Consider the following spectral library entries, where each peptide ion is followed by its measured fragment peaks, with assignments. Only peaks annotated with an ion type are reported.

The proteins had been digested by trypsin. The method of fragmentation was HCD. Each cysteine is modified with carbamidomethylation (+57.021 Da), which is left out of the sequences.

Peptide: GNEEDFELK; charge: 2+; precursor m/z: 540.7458
120.081	99	F immonium
129.102	45	y1-H2O
130.086	51	y1-NH3
147.113	79	y1
155.045	56	b2-NH3
172.071	92	b2
260.197	67	y2
284.087	33	b3-NH3
371.230	24	y3-H2O
389.240	26	y3
392.144	31	int EDF
536.309	49	y4
651.335	100	y5
762.368	32	y6-H2O
780.378	62	y6
909.423	96	y7
How sure: very high

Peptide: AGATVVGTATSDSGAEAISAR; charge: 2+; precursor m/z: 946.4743
175.118	7	y1
183.113	5	int TV-H2O
201.123	7	int TV
283.139	21	b4-H2O
301.151	11	b4
329.181	6	int GATV
333.189	14	y3
372.225	12	a5
382.208	49	b5-H2O
400.219	20	b5
481.275	15	b6-H2O
499.286	8	b6
517.310	11	y5
538.296	6	b7-H2O
639.350	7	b8-H2O
710.383	10	b9-H2O
774.411	9	y8
861.442	30	y9
976.474	14	y10
1063.500	28	y11
1164.550	50	y12
1235.583	37	y13
1336.633	29	y14
1375.648	17	b16
1393.653	100	y15
1474.706	10	y16-H2O
1492.721	55	y16
How sure: very high

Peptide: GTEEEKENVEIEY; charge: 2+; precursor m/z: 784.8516
136.076	25	Y immonium
182.081	36	y1
215.139	21	int EI-CO
225.123	8	int EI-H2O
243.133	35	int EI
259.092	10	int EE
270.107	8	b3-H2O
293.112	100	y2-H2O
311.124	12	y2
573.250	8	b10++
674.296	8	b6
803.344	12	b7
917.387	15	b8
1016.448	25	b9
1128.481	18	b10-NH3
1145.496	55	b10
1258.581	17	b11
How sure: very high

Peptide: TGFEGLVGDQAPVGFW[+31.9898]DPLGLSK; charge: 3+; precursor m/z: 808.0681
120.081	70	F immonium
129.102	17	y1-H2O
147.113	12	y1
169.134	58	int PV-CO
177.102	17	int GF-CO
197.129	24	int PV
205.098	9	int GF
234.145	49	y2
254.150	18	int PVG
268.166	15	int APV
301.115	21	int GDQ
372.152	12	int GDQA
404.250	30	y4
435.186	10	b4
577.302	10	a6
587.283	17	b6-H2O
605.294	24	b6
614.387	100	y6
674.352	35	y12++
686.351	10	b7-H2O
704.362	24	b7
729.414	26	y7
734.319	19	int PVGFW[+31.9898]D
876.406	12	b9
947.479	21	y8
1004.467	12	b10
1057.495	17	b11-H2O
1075.504	42	b11
1094.554	15	y9
1151.572	94	y10
1347.699	46	y12
How sure: high

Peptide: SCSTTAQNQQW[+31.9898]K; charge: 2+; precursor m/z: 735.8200
129.102	34	y1-H2O
130.086	21	y1-NH3
147.113	49	y1
220.075	28	a2
248.070	100	b2
317.092	16	b3-H2O
335.101	16	b3
347.172	23	y2-H2O
365.183	19	y2
418.138	16	b4-H2O
476.217	18	y3-NH3
493.239	21	y3
604.274	16	y4-NH3
718.312	35	y5-NH3
846.376	30	y6-NH3
863.400	44	y6
934.439	80	y7
1035.484	77	y8
1136.531	42	y9
1206.539	15	y10-NH3
1223.562	93	y10
How sure: high

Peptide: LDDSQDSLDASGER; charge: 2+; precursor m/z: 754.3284
175.119	26	y1
201.123	17	a2
203.065	12	int DS
216.097	14	int SQ
229.118	30	b2
331.124	10	int DSQ
344.146	28	b3
361.183	13	y3
413.165	11	b4-H2O
431.175	12	b4
446.152	9	int DDSQ
448.214	32	y4
519.252	49	y5
634.280	63	y6
747.364	34	y7
834.394	72	y8
931.411	10	y9-H2O
949.421	100	y9
1060.449	18	b10
1077.475	31	y10
1164.511	27	y11
1279.539	26	y12
1394.568	14	y13
How sure: very high